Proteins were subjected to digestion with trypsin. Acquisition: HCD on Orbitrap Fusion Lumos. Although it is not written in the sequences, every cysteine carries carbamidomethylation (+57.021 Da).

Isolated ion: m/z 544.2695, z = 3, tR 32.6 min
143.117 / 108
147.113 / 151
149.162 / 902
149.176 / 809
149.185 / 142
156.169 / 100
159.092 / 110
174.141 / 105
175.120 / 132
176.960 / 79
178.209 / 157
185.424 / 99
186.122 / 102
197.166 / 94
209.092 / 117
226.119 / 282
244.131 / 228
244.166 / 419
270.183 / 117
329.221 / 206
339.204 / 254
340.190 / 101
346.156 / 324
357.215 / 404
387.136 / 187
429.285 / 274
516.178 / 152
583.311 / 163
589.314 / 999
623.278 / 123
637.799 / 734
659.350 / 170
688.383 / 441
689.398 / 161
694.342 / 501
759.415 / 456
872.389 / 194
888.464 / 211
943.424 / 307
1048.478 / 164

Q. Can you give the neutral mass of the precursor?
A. 1629.787 Da, calculated as (m/z − 1.00728) × 3.

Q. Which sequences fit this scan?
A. DKLPECEAVCGKPK, 99%

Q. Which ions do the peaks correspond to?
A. 147.113 y1, 226.119 b2-H2O, 244.131 b2, 244.166 y2, 329.221 a3, 339.204 b3-H2O, 340.190 b3-NH3, 346.156 internal CGK, 357.215 b3, 387.136 internal PEC, 429.285 y4, 516.178 internal PECE, 583.311 b5, 589.314 y5, 637.799 y11 2+, 688.383 y6, 694.342 y12 2+, 759.415 y7, 872.389 b7, 888.464 y8, 943.424 b8

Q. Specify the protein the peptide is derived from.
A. Peptidase S1 domain-containing protein (EGK_12957, G7NQN4), residues 121 to 134; the same sequence is also encoded elsewhere (other genes: 4).

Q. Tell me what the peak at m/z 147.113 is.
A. The peak at m/z 147.113 comes from y1, that is, the last residue (K), charge 1+.

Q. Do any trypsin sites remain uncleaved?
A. The count is 1, after K2.